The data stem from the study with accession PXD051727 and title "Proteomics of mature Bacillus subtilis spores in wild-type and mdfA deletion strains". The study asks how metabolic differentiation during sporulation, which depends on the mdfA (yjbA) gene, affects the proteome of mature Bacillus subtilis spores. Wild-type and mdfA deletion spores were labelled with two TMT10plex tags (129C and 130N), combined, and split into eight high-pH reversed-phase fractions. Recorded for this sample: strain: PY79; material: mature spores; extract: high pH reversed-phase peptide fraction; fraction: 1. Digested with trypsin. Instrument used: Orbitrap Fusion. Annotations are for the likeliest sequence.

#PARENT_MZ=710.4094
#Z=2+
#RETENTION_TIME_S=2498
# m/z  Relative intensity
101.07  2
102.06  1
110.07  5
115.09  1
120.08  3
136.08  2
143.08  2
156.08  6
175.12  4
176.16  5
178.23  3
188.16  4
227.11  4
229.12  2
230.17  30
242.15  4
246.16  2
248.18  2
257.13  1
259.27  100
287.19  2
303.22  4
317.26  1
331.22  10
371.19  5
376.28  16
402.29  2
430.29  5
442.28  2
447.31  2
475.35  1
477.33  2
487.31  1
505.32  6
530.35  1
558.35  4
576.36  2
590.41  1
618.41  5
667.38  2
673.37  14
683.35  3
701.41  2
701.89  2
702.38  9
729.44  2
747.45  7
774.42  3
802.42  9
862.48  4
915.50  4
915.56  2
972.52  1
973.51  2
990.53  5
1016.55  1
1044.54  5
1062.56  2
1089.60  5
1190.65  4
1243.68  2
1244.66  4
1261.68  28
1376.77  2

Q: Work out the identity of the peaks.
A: 101.07: immonium Q; 102.06: immonium E; 230.17: whole tag; 303.22: a1; 331.22: b1; 376.28: y1; 402.29: a2; 430.29: b2; 487.31: y2-H2O; 505.32: y2; 530.35: a3; 558.35: b3; 618.41: y3; 673.37: b4; 701.41: parent-H2O^2+; 729.44: y4-H2O; 747.45: y4; 774.42: a5; 802.42: b5; 862.48: y5; 915.50: b6; 972.52: y6-H2O; 973.51: y6-NH3; 990.53: y6; 1016.55: a7; 1044.54: b7; 1089.60: y7

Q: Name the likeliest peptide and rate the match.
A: (tmt)-TVQDELEK(tmt) [confident, 99%]